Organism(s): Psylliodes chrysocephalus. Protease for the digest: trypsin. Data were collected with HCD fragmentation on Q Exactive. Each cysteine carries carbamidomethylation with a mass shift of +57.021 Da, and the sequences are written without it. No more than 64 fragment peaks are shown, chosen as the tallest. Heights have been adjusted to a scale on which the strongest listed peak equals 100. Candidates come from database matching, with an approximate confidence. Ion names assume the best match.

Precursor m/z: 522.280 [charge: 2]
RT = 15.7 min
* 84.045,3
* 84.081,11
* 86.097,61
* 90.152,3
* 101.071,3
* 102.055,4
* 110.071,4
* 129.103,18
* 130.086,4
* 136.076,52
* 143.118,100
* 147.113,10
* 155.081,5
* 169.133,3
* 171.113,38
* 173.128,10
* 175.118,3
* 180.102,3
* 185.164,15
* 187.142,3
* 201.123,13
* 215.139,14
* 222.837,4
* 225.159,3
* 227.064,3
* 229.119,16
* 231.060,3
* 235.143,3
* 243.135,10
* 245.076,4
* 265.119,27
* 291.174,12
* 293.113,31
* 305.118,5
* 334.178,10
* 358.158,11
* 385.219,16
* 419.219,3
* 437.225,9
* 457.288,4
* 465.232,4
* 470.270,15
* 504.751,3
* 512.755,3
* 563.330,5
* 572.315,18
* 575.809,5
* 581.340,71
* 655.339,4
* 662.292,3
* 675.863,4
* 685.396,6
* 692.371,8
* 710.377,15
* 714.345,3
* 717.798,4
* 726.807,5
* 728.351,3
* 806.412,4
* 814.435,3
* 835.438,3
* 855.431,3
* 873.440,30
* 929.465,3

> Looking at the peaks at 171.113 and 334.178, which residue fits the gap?
For a gap of 163.065, the match is tyrosine (Y), with residue mass 163.063.

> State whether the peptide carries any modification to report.
No, there is none to report.

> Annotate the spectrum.
84.045 is E-H2O immonium, 84.081 is K-NH3 immonium, 102.055 is E immonium, 110.071 is H immonium, 129.103 is y1-H2O, 130.086 is y1-NH3, 136.076 is Y immonium, 143.118 is a2, 147.113 is y1, 171.113 is b2, 265.119 is int(YE-CO), 291.174 is y5^2, 293.113 is int(YE), 334.178 is b3, 385.219 is y3, 437.225 is y7^2, 563.330 is y5-H2O, 581.340 is y5, 692.371 is y6-H2O, 710.377 is y6, 855.431 is y7-H2O, 873.440 is y7

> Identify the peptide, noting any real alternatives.
AVYEPVHTK
How sure: high, 98%
Competing matches: n/a

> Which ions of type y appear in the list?
y1, y3, y5, y6 and y7.

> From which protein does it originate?
Basement membrane-specific heparan sulfate proteoglycan core protein (PSYICH_LOCUS13547, A0A9P0D2X8), residues 364 to 372.